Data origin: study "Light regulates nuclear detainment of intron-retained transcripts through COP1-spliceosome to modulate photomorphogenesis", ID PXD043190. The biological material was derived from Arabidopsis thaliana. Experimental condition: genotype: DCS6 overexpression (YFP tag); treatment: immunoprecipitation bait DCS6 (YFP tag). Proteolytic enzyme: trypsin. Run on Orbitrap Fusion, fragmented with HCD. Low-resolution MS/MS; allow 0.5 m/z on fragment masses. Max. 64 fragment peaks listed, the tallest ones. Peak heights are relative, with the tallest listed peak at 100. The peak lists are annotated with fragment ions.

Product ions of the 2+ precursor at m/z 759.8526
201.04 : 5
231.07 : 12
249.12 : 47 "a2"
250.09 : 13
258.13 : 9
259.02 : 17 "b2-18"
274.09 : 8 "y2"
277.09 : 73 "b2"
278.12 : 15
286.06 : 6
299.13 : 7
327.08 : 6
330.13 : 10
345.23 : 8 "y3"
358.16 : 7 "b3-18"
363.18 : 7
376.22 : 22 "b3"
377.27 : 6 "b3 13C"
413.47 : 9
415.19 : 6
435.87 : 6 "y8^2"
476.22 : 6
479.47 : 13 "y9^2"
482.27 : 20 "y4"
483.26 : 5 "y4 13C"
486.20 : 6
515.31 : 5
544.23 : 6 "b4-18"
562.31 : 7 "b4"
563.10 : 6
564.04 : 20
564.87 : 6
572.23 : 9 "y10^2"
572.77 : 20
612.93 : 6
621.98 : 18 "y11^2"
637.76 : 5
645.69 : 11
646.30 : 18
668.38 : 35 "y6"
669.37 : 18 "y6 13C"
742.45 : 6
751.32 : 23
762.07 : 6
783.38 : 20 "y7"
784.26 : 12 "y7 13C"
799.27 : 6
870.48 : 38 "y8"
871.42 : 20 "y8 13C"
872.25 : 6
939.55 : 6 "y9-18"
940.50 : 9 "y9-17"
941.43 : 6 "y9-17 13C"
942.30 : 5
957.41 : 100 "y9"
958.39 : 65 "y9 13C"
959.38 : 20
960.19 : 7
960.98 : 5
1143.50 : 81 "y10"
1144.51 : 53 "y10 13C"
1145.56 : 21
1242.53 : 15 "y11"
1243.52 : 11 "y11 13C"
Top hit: EFVWSSDGEHAVR (prob. 99%)
Modified residues: none | Elemental formula: C67H95N19O22 | Calculated monoisotopic mass: 1517.6899 Da | Matched intensity: 70% | Backbone bonds with an ion: 9 of 12 | Cleavage: one end was not made by the enzyme